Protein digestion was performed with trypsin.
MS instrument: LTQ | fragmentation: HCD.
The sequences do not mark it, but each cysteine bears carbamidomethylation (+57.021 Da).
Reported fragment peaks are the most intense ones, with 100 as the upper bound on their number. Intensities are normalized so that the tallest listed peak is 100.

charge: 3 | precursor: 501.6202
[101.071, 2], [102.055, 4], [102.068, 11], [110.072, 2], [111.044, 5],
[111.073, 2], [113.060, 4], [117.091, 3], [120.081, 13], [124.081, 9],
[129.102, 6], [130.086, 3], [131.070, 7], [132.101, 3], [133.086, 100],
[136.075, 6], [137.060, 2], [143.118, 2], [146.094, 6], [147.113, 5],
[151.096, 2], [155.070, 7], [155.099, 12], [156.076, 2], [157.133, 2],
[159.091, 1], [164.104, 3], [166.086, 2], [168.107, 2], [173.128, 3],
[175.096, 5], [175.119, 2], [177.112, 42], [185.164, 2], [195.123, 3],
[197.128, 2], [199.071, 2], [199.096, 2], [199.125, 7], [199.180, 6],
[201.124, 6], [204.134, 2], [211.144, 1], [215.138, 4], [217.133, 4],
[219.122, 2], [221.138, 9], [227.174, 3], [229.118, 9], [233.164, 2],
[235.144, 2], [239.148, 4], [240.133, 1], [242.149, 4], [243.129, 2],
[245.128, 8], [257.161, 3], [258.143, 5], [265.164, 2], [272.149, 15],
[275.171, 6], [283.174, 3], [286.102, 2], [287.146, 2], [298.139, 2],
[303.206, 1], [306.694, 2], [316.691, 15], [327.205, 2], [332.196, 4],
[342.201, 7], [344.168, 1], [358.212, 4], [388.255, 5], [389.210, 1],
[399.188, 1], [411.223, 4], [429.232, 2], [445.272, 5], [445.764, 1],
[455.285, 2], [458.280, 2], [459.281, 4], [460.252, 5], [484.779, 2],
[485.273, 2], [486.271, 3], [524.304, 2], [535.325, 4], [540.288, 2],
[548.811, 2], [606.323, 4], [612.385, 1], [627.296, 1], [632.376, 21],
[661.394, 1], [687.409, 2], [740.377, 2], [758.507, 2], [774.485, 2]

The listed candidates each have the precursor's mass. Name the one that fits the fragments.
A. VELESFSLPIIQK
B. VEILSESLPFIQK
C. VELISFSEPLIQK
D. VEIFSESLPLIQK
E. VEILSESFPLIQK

Option B. The b and y ion matches total 5 for A, 9 for B, 6 for C, 5 for D and 6 for E.

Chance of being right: 99%
Interpreted peaks:
y5 632.376
y5++ 316.691
imm. F 120.081
b2 229.118
b3 342.201
a2 201.124
y2 275.171
y1-H2O 129.102
y1 147.113
y2-NH3 258.143
y3 388.255
imm. E 102.055
y4 535.325
y2-H2O 257.161
y1-NH3 130.086
b4 455.285
imm. Q 101.071
b5-H2O 524.304
b7-H2O 740.377